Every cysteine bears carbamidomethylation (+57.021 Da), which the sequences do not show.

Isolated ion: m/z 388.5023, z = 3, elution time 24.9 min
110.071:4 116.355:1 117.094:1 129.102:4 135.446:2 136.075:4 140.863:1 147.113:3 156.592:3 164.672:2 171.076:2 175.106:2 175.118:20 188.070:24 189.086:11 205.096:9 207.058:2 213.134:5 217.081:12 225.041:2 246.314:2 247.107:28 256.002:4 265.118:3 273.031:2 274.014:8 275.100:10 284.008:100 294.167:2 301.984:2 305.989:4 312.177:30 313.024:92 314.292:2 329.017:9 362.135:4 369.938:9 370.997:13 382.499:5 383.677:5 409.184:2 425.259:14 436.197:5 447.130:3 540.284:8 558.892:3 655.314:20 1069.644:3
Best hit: [Acetyl]-SYSEDDIHR
Est. probability: 0.99
Not ruled out: n/a
Theoretical neutral mass: 1162.4891 Da
Precursor mass error: -3.4 ppm
Matched intensity: 29%
Order not fixed by the main ion series: S1-Y2, S3-E4
What each peak is: 110.071 imm(H), 136.075 imm(Y), 156.592 y2++, 175.118 y1+, 213.134 y3++, 265.118 a2+, 275.100 b2-H2O+, 294.167 y2-H2O+, 312.177 y2+, 362.135 b3-H2O+, 382.499 prec-H2O+++, 383.677 y6-H2O++, 425.259 y3+, 436.197 y7++, 447.130 internal SEDD, 540.284 y4+, 655.314 y5+

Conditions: The biological source of the sample is Homo sapiens. The sample was digested using trypsin. Precursors were fragmented using HCD.